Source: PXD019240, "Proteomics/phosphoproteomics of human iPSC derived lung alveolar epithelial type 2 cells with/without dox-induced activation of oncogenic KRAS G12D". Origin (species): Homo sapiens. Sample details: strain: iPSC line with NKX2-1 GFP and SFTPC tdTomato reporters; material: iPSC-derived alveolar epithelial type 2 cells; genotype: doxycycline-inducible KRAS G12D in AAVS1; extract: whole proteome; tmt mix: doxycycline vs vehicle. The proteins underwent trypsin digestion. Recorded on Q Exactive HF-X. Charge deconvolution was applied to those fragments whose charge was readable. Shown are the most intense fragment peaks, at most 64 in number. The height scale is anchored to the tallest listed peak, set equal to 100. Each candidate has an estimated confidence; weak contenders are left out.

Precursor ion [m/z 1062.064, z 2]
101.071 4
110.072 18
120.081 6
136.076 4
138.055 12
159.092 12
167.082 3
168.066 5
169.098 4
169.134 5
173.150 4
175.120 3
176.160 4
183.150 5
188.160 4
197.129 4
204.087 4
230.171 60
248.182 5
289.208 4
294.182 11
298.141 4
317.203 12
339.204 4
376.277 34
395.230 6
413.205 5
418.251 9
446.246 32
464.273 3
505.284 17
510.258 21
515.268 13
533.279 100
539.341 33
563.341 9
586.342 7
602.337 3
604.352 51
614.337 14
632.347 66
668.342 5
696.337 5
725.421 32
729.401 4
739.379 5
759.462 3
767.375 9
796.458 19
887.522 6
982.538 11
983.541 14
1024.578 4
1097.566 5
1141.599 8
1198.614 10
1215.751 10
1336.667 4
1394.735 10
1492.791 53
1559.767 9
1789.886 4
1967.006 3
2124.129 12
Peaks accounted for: imm. Y at 136.076; imm. W at 159.092; internal VP-CO at 169.134; internal VP at 197.129; whole tag at 230.171; a1 at 289.208; internal VPP at 294.182; b1 at 317.203; y1 at 376.277; internal PPVT at 395.230; internal ESVP at 413.205; a2 at 418.251; b2 at 446.246; a3 at 505.284; internal PPVTD at 510.258; b3-H2O at 515.268; b3 at 533.279; y2 at 539.341; a4 at 604.352; b4-H2O at 614.337; b4 at 632.347; internal PPVTDW at 696.337; y3 at 725.421; b5 at 729.401; y4 at 796.458; y5 at 982.538; y6 at 1097.566; b9 at 1141.599; y7 at 1198.614; y9 at 1394.735
Candidate sequences:
1. [TMT6plex]-SESVPPVTDWAWYK[TMT6plex] [very strong]
Elemental formula: C95[13C]8H149N19[15N]2O27
Monoisotopic mass: 2122.1141 Da
Cleavages seen: 12 of 13
Organism: Homo sapiens
Neutral mass: 2122.113 Da